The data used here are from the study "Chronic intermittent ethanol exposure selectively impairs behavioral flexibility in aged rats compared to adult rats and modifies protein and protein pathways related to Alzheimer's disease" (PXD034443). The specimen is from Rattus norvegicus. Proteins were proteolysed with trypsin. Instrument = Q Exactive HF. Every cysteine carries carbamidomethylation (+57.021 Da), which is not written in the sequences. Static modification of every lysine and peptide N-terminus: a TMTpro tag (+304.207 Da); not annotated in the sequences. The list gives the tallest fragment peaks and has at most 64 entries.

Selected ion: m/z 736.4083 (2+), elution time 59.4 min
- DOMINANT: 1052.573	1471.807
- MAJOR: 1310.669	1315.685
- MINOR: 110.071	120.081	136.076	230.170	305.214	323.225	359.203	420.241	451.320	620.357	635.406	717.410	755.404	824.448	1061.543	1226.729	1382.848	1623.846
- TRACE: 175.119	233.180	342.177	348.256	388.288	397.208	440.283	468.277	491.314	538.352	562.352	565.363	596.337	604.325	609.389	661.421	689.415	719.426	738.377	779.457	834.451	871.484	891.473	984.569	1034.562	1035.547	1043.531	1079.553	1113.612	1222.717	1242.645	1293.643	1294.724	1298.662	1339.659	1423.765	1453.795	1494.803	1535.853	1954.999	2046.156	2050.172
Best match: DPSLPGLEPSR
Match probability: 99%
Modifications: only the fixed ones; Molecular formula: C58[13C]7H107N15[15N]2O21; Theoretical neutral mass: 1470.8003 Da; Precursor error: +1.2 ppm; Share of listed intensity explained: 52%; Bonds covered: 7 of 10; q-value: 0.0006; Order taken from the database: P2-S3, P5-G6, P9-S10
Assigned peaks: y_1 = 175.119; tag ion = 305.214; y_3-NH3 = 342.177; y_3 = 359.203; PGLE internal = 397.208; b_1 = 420.241; b_3 = 604.325; a_4 = 689.415; b_4 = 717.410; y_7-NH3 = 738.377; y_7 = 755.404; b_6 = 871.484; b_7 = 984.569; y_10-H2O = 1034.562; y_10-NH3 = 1035.547; y_10 = 1052.573; b_8 = 1113.612; prec = 1471.807